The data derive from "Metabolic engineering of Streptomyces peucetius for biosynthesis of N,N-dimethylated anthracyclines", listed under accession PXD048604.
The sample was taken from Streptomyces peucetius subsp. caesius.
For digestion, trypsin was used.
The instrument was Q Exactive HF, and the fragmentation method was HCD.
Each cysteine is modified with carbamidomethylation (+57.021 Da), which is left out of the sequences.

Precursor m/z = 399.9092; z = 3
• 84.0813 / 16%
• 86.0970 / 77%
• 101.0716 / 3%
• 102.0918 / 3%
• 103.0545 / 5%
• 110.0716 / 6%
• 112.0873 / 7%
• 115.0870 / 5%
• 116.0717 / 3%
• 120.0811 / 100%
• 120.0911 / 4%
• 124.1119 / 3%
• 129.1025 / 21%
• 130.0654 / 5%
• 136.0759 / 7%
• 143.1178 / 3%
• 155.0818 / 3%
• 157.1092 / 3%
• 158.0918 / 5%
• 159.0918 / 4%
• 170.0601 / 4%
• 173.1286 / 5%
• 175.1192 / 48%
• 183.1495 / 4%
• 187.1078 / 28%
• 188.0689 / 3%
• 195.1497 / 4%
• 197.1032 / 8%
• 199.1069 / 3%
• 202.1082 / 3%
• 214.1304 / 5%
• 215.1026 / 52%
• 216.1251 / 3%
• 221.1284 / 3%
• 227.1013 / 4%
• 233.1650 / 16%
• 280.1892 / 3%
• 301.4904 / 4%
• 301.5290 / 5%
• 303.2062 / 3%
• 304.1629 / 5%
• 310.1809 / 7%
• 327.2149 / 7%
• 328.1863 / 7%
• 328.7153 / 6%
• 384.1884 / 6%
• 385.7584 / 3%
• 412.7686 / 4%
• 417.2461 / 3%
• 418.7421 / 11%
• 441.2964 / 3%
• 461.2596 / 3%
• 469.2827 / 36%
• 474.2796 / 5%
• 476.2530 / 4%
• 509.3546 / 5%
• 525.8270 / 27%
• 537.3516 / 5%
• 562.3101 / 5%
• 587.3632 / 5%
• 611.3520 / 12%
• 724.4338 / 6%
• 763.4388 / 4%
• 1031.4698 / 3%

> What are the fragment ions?
175.1192 (y1 +R), 304.1629 (y2 +E), 611.3520 (y5 +PLP), 724.4338 (y6 +L), 469.2827 (y8²⁺ +GR), 525.8270 (y9²⁺ +L), 474.2796 (b4), 587.3632 (b5 +L), 157.1092 (y1-H2O), 158.0918 (y1-NH3), 384.1884 (y3-NH3), 233.1650 (a2), 199.1069 (internal-PE-CO), 214.1304 (internal-GR), 227.1013 (internal-PE), 327.2149 (internal-LGR), 86.0970 (imm L/I), 112.0873 (imm R-NH3), 120.0811 (imm F)

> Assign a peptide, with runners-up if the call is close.
#1 FLGRLPLPER, 99%

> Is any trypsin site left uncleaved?
Missed after R4; count 1.